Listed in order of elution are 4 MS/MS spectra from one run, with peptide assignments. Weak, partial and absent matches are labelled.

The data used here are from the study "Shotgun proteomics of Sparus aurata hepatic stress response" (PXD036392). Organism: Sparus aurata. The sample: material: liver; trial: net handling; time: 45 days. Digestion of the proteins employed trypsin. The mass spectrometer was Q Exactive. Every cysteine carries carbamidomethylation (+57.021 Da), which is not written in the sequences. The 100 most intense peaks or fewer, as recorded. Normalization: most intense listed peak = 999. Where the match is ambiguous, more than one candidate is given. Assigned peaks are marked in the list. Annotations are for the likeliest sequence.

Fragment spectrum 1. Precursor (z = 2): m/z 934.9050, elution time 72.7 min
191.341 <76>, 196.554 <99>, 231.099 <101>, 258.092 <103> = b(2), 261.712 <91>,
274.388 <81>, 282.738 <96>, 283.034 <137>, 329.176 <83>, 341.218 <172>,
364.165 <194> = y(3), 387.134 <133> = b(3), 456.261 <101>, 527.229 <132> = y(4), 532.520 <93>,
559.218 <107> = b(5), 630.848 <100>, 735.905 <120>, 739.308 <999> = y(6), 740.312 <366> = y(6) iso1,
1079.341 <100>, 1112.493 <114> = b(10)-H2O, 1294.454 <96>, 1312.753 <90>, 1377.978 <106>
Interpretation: CPEATAQCLVPDYCGK, probable
Precursor mass error: +2.8 ppm | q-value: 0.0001 | Protein's organism: Sparus aurata | Order not shown by the fragments: C1-P2, A4-T5, A6-V10, P11-D12, C14-K16

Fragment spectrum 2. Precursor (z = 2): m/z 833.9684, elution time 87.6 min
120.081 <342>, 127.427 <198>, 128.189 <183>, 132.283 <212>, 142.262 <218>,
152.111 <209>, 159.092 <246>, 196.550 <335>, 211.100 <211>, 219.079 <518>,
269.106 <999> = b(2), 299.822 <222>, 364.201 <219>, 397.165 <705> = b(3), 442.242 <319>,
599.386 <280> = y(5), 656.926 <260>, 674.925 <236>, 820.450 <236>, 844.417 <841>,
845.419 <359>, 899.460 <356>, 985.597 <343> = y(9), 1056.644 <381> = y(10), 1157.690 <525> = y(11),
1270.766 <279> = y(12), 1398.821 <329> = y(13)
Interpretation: MHQLTATATIPTILR, probable
Precursor mass error: -0.8 ppm | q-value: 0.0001 | Protein's organism: Sparus aurata | Order not shown by the fragments: M1-H2, T7-I10, P11-R15

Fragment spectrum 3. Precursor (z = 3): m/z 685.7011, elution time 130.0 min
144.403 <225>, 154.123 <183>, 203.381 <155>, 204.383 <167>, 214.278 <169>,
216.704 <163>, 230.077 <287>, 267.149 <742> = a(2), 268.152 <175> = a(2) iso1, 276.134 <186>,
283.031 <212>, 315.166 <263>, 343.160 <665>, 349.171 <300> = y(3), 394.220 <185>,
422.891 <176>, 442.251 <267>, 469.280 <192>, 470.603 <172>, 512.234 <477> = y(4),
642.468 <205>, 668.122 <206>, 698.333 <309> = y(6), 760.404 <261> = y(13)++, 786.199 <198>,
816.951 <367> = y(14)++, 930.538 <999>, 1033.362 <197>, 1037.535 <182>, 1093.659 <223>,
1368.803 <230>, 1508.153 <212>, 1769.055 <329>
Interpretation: FFQLLDRVPQISVYSDK, probable
Precursor mass error: -1.1 ppm | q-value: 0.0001 | Protein's organism: Sparus aurata | Order not shown by the fragments: F1-Q3, L5-I11, S12-V13, S15-K17

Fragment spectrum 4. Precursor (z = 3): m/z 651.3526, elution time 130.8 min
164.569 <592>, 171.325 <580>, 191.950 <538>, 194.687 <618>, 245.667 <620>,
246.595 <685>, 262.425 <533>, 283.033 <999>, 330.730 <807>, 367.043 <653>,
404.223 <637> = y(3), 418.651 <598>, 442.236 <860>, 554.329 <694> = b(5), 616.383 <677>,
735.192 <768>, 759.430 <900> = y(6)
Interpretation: QLLQAPLDDAQEILQTR, possible